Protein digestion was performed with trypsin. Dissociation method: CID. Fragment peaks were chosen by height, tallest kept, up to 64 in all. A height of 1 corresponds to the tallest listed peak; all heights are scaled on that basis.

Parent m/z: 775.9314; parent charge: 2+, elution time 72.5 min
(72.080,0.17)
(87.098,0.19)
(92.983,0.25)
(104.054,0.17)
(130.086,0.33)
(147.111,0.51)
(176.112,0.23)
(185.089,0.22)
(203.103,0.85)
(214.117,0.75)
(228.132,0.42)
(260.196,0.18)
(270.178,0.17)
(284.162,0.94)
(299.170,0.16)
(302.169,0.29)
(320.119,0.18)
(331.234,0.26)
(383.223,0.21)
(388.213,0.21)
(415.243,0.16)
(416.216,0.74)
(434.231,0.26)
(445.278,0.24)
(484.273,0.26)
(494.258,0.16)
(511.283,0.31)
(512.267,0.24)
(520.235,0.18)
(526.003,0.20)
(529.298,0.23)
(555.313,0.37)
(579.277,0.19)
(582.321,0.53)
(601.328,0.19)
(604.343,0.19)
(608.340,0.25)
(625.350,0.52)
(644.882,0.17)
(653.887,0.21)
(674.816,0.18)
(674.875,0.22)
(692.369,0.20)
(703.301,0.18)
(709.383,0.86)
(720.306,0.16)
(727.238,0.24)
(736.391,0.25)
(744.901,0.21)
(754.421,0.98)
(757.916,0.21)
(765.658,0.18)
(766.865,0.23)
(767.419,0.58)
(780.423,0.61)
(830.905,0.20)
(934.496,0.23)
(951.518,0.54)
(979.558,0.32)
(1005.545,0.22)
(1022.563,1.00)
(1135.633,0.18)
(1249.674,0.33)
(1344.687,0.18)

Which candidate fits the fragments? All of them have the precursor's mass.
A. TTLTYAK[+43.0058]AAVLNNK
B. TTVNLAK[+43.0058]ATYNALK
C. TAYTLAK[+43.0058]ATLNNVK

B fits best. b and y ions matched to peaks: 3 for A, 17 for B and 1 for C.

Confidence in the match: highly likely, 90%
Interpreted peaks: {"imm(V)": 72.080, "y1-NH3": 130.086, "y1": 147.111, "b2-H2O": 185.089, "b2": 203.103, "int VN": 214.117, "int NL": 228.132, "y2": 260.196, "b3-H2O": 284.162, "int NLA": 299.170, "b3": 302.169, "y3": 331.234, "b4": 416.216, "y4": 445.278, "b5-H2O": 511.283, "b5-NH3": 512.267, "b5": 529.298, "b6-H2O": 582.321, "y5": 608.340, "y11++": 625.350, "y12++": 674.875, "y6-NH3": 692.369, "y6": 709.383, "b7-NH3": 754.421, "precursor-NH3++": 767.419, "y7": 780.423, "y8-NH3": 934.496, "y8": 951.518, "y9-NH3": 1005.545, "y9": 1022.563, "y10": 1135.633, "y11": 1249.674}